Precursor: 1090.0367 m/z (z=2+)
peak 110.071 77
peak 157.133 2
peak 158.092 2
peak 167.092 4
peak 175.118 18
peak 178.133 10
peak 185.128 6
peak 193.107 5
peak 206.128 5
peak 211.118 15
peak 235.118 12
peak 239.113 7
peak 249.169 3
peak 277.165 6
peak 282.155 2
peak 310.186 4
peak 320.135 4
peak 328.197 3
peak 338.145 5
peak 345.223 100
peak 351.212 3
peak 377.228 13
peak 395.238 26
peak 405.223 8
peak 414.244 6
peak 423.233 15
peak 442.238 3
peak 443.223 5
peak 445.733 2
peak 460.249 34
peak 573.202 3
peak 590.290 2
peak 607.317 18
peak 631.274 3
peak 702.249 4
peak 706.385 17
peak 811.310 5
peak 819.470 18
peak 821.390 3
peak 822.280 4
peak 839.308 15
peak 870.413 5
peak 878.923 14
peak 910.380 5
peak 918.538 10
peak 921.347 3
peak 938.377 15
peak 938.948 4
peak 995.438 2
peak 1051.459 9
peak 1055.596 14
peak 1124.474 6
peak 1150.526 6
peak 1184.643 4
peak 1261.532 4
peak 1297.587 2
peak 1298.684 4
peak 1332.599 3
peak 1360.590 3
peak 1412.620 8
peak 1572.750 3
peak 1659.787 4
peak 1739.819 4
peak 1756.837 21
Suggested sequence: LATHPSC(cam)NNEHVIVFN(deam)GIR [99%]
Modified residues: carbamidomethylation on C7 and deamidation on N16 | Mass error: -2.4 ppm | Intensity explained: 77% | Bonds covered: 14 of 18 | From protein: Cubilin (CUBN, O60494) | Residues the ladder does not order: L1-A2, T3-H4, C7-N8, G17-I18
Assignments: 175.118 y1 | 345.223 y3 | 460.249 y4 | 706.385 y6 | 819.470 y7 | 918.538 y8 | 1055.596 y9 | 1184.643 y10 | 1298.684 y11 | 1659.787 y14 | 1756.837 y15 | 878.923 y15(2+) | 185.128 b2 | 423.233 b4 | 607.317 b6 | 995.438 b9 | 1124.474 b10 | 1261.532 b11 | 631.274 b11(2+) | 1360.590 b12 | 1572.750 b14 | 158.092 y1-17 | 328.197 y3-17 | 442.238 y4-18 | 443.223 y4-17 | 590.290 y5-17 | 821.390 y14-18(2+) | 1739.819 y15-17 | 870.413 y15-17(2+) | 405.223 b4-18 | 157.133 a2 | 395.238 a4 | 1332.599 a12 | 211.118 TH-28 internal | 235.118 HP internal | 239.113 TH internal | 702.249 PSC(cam)NNE internal | 110.071 H immonium

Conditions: Species: Homo sapiens. Experimental condition: clinical group: histologically normal; time: adult; material: kidney; extract: SDS-PAGE gel protein fractionation; method: gel fractionation, LTQ Orbitrap Velos; fraction: 31. Proteins were cut into peptides with trypsin. Which fragmentation method? HCD.